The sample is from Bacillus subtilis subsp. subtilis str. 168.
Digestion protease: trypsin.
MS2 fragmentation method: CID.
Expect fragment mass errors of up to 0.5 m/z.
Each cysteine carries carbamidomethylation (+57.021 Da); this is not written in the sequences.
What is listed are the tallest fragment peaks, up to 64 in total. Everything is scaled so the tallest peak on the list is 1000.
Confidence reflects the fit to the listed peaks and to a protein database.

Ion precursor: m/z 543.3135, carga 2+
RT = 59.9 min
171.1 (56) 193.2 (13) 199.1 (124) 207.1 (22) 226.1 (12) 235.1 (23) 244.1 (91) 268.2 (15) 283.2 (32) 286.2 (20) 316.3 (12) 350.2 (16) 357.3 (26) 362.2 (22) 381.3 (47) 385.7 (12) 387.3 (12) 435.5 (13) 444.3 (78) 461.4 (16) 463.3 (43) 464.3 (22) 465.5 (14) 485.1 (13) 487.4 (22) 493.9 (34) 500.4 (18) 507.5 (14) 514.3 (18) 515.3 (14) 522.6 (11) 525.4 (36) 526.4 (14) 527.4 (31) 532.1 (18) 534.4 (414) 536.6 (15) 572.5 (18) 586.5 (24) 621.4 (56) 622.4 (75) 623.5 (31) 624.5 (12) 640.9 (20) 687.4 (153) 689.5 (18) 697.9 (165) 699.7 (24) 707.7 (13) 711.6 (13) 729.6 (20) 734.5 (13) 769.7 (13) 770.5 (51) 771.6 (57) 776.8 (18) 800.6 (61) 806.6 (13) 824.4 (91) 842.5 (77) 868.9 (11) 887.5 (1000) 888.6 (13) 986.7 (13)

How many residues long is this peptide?
It contains 10 residues.

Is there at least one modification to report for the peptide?
Nope.

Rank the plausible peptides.
VVSIDQSLPK
Match confidence: confident, 99%

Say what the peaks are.
y2 244.1, y3 357.3, y4 444.3, y6 687.4, y7 800.6, y8 887.5, y9^2 493.9, b2 199.1, b8 842.5, b4-H2O 381.3, b8-H2O 824.4, a2 171.1, precursor-H2O^2 534.4, y8 13C 888.6

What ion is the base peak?
The annotation at m/z 887.5 is y8, which stands for the last 8 residues (SIDQSLPK), charge 1+.

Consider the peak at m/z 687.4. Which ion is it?
The peak at m/z 687.4 is assigned to y6, which represents the last 6 residues (DQSLPK), charge 1+.

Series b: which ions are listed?
b2 and b8.

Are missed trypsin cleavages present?
None were missed.